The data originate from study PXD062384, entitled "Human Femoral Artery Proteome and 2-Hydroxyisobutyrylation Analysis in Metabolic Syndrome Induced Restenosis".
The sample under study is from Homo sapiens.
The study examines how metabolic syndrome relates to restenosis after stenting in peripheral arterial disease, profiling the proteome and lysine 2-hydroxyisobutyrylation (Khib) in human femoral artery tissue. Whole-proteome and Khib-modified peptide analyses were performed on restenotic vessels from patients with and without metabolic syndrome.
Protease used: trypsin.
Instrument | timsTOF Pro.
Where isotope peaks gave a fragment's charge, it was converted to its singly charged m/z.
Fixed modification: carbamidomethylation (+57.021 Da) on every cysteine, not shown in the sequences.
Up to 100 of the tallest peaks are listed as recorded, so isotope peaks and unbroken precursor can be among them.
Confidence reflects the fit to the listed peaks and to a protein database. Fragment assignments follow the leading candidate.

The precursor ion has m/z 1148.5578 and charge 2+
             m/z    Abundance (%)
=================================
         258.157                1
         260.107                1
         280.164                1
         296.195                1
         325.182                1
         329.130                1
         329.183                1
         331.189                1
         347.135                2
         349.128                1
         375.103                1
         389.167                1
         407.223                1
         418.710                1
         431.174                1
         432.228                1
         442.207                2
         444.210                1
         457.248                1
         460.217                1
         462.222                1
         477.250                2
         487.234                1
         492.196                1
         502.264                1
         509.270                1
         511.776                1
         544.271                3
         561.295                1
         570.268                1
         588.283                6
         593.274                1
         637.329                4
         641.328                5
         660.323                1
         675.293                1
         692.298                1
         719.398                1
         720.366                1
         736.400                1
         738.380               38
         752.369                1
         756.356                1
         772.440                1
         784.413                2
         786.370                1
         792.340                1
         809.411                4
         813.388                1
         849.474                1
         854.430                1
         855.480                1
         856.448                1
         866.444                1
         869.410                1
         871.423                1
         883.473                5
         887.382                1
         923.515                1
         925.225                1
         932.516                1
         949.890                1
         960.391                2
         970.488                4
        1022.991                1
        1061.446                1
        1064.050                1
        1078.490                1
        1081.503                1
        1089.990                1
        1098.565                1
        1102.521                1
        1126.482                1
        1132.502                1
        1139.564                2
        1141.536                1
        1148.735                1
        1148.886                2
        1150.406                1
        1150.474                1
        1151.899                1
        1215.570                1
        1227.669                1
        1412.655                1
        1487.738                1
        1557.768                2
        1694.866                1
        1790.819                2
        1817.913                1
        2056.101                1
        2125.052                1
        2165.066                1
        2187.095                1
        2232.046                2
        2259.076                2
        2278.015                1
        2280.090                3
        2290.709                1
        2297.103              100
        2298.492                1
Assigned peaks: no assignments
Putative IDs: unknown